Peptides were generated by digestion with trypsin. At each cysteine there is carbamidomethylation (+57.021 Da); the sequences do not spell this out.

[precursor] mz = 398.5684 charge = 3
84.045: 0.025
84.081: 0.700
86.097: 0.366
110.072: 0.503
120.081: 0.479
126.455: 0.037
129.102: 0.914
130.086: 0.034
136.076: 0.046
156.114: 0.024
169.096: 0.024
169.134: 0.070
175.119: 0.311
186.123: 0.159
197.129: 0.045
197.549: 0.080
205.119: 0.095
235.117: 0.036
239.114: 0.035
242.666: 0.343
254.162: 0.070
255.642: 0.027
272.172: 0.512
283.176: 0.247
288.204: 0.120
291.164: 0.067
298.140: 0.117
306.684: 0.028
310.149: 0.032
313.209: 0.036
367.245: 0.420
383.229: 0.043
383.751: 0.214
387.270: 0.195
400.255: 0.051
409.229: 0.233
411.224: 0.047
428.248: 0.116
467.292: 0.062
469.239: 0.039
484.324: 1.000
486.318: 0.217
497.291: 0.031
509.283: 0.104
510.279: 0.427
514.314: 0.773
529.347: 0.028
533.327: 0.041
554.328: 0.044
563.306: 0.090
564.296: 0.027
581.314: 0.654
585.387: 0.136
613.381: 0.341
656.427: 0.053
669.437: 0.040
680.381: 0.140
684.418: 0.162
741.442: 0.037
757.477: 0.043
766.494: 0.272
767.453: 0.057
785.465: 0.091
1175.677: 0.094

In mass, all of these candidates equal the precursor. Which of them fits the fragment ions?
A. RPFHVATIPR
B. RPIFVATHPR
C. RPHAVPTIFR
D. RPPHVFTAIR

Answer: B
b and y ion matches: 3 for A, 15 for B, 2 for C and 3 for D.

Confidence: 99%
Annotated peaks: 86.097 imm. L/I | 110.072 imm. H | 120.081 imm. F | 175.119 y1+ | 205.119 y3++ | 235.117 int. HP | 239.114 int. TH | 254.162 b2+ | 255.642 y4++ | 272.172 y2+ | 291.164 y5++ | 310.149 int. ATH | 367.245 b3+ | 409.229 y3+ | 486.318 a4+ | 497.291 b4-NH3+ | 510.279 y4+ | 514.314 b4+ | 563.306 y5-H2O+ | 581.314 y5+ | 585.387 a5+ | 613.381 b5+ | 656.427 a6+ | 680.381 y6+ | 684.418 b6+ | 767.453 b7-H2O+ | 785.465 b7+
Further peaks fit a co-eluting peptide: KGEIPGKPVIR (3+, m/z 398.58): 186.123 b2+ | 288.204 y2+ | 387.270 y3+ | 428.248 b4+ | 484.324 y4+ | 669.437 y6+ | 766.494 y7+